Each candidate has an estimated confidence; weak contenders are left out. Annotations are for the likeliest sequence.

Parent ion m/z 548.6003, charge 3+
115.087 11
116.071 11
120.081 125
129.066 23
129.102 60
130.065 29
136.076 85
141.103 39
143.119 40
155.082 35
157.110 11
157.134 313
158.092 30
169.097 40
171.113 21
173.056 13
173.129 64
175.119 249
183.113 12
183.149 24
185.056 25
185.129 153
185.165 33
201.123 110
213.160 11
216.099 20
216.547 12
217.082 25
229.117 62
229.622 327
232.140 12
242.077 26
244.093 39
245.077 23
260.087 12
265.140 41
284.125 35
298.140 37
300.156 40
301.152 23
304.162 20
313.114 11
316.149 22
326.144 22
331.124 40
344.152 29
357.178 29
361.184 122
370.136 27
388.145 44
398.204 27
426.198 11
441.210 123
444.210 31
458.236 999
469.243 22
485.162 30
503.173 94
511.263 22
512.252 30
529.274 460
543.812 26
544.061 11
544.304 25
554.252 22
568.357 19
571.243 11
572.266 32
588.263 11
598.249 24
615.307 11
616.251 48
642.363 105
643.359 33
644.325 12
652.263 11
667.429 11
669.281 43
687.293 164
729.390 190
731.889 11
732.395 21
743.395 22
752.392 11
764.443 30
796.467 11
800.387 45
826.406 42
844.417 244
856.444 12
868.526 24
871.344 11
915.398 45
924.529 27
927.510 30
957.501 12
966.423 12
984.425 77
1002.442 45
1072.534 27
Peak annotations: 141.10: int. AP-CO, 155.08: int. PG, 157.11: y1-H2O, 157.13: a2, 158.09: y1-NH3, 169.10: int. AP, 173.06: int. DG, 173.13: int. SL-CO, 175.12: y1, 183.11: int. SL-H2O, 185.13: b2, 201.12: int. SL, 216.10: int. SQ, 229.12: int. LD, 229.62: y4^2, 242.08: int. DGS-H2O, 244.09: int. QD, 260.09: int. DGS, 265.14: y5^2, 284.13: int. PGE, 298.14: int. IDS-H2O, 300.16: b3, 304.16: y2, 313.11: int. SQD-H2O, 316.15: int. IDS, 331.12: int. SQD, 357.18: b4, 361.18: y3, 388.15: int. DGSQ, 426.20: b5-H2O, 441.21: y4-NH3, 444.21: b5, 458.24: y4, 511.26: y5-H2O, 512.25: y5-NH3, 529.27: y5, 554.25: b6-H2O, 572.27: b6, 642.36: y6, 669.28: b7-H2O, 687.29: b7, 729.39: y7, 800.39: b8, 826.41: y8-H2O, 844.42: y8, 915.40: b9, 957.50: y9, 984.43: b10-H2O, 1002.44: b10, 1072.53: y10
Interpretation: ALDGSQDIDSLAPGER
Probability: 99%
Formula: C67H110N20O28
Intensity explained: 78%
Backbone bonds with an ion: 14 of 15
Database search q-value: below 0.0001
From protein: Halogenase (FRAAL4634, Q0RGW0)
Observed mass: 1642.779 Da

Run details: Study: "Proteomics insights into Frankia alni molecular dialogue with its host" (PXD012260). The sample was prepared from Frankia alni ACN14a. The sample: strain: ACN14a. Proteins were proteolysed with trypsin. The mass spectrometer was Q Exactive.